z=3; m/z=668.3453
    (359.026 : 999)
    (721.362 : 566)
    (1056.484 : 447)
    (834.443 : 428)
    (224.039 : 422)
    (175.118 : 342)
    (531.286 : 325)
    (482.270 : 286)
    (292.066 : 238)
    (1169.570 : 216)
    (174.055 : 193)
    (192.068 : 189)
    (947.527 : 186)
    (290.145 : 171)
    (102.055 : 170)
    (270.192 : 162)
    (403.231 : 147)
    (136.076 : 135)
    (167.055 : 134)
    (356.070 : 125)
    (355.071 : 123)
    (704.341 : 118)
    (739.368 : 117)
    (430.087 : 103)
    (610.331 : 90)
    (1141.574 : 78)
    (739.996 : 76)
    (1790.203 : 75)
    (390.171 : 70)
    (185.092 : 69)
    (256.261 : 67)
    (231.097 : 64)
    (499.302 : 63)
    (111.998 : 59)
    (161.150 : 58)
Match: RLPDQESTELIW[Trp->Kynurenin]QIDR
Confidence: 90%
Next best: nothing close
Modifications: oxidation to kynurenine on W12
Chemical formula: C86H139N25O30
Bond coverage: 11 of 15
Protein match: RsbT co-antagonist protein RsbRA (rsbRA, P42409)
Taxon: Bacillus subtilis
Precursor neutral mass: 2002.014 Da
Peak identities: {"175.118": "y1", "290.145": "y2", "403.231": "y3", "531.286": "y4", "721.362": "y5", "834.443": "y6", "947.527": "y7", "270.192": "b2", "482.270": "b4", "610.331": "b5", "739.368": "b6", "1056.484": "b9", "1169.570": "b10", "704.341": "y5-NH3", "1141.574": "a10", "231.097": "int(TE)", "102.055": "immonium E"}

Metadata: Species of origin: Bacillus subtilis subsp. subtilis str. 168. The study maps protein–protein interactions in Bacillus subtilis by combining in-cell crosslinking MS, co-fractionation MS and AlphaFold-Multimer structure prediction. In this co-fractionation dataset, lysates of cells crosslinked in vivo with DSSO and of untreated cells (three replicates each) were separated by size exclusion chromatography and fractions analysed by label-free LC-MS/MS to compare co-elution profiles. Recorded for this sample: strain: 168. Cleavage enzyme: trypsin. Spectra from Q Exactive.